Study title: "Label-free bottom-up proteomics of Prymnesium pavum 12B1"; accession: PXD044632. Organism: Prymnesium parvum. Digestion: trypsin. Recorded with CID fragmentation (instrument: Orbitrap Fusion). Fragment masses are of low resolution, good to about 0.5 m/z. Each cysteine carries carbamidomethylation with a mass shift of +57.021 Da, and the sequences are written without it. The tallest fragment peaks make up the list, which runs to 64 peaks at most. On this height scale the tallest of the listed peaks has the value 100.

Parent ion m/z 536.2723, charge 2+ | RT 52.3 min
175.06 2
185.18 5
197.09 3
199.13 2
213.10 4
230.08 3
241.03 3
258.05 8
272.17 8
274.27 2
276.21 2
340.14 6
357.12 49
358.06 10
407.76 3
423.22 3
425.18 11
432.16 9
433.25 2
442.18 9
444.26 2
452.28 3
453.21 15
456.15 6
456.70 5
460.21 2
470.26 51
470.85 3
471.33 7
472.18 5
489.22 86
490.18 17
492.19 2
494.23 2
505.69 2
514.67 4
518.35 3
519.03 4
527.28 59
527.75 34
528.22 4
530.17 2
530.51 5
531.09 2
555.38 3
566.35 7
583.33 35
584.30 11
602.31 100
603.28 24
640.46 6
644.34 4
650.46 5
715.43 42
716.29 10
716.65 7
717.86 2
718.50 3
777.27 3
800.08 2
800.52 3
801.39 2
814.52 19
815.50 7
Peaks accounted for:
| m/z | ion |
|---|---|
| 175.06 | y1 |
| 272.17 | y2 |
| 432.16 | y3 |
| 489.22 | y4 |
| 602.31 | y5 |
| 715.43 | y6 |
| 814.52 | y7 |
| 407.76 | y7 2+ |
| 258.05 | b2 |
| 357.12 | b3 |
| 470.26 | b4 |
| 583.33 | b5 |
| 640.46 | b6 |
| 800.52 | b7 |
| 452.28 | b4-H2O |
| 453.21 | b4-NH3 |
| 230.08 | a2 |
| 555.38 | a5 |
| 527.28 | precursor-H2O 2+ |
| 358.06 | b3 M+1 |
| 433.25 | y3 M+1 |
| 490.18 | y4 M+1 |
| 584.30 | b5 M+1 |
| 603.28 | y5 M+1 |
| 716.29 | y6 M+1 |
| 815.50 | y7 M+1 |
Best candidate: CPVILGCPR [0.99]
Formula: C45H78N14O12S2; Calculated monoisotopic mass: 1070.5365 Da; Precursor error: -6.0 ppm; Backbone bonds with an ion: 7 of 8; Organism: Prymnesium parvum; Order not shown by the fragments: C1-P2